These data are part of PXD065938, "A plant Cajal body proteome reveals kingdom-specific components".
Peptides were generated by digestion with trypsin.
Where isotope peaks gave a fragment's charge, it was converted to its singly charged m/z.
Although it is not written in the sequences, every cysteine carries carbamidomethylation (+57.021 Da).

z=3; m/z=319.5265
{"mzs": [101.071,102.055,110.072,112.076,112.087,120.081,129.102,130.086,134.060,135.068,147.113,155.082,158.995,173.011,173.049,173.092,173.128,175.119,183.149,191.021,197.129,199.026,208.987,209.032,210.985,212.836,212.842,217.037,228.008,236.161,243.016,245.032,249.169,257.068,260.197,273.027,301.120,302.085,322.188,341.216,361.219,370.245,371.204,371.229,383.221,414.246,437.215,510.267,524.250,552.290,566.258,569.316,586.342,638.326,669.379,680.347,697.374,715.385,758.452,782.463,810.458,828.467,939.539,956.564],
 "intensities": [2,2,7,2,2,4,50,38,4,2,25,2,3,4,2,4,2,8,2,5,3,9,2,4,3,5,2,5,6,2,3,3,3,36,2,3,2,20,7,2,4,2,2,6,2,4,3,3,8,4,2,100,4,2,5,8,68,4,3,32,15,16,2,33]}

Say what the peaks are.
[(147.11, "y1 +K"), (260.20, "y2 +L"), (758.45, "y6"), (569.32, "b4"), (697.37, "b5 +Q"), (810.46, "b6 +L"), (129.10, "y1-H2O"), (130.09, "y1-NH3"), (370.25, "y3-H2O"), (371.23, "y3-NH3"), (552.29, "b4-NH3"), (680.35, "b5-NH3"), (669.38, "a5"), (782.46, "a6"), (956.56, "parent"), (371.20, "int RVD"), (101.07, "imm Q"), (112.09, "imm R-NH3")]

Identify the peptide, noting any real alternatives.
(+42.01)-RRVDQLK (probable, 85%)

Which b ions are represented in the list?
b4, b5 and b6.

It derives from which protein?
Keratin, type II cytoskeletal 1 (KRT1, P04264, Homo sapiens), residues 240 to 246.

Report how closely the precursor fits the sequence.
Since the calculated m/z is 319.5260, the error works out to +1.4 ppm.

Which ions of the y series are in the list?
y1, y2 and y6.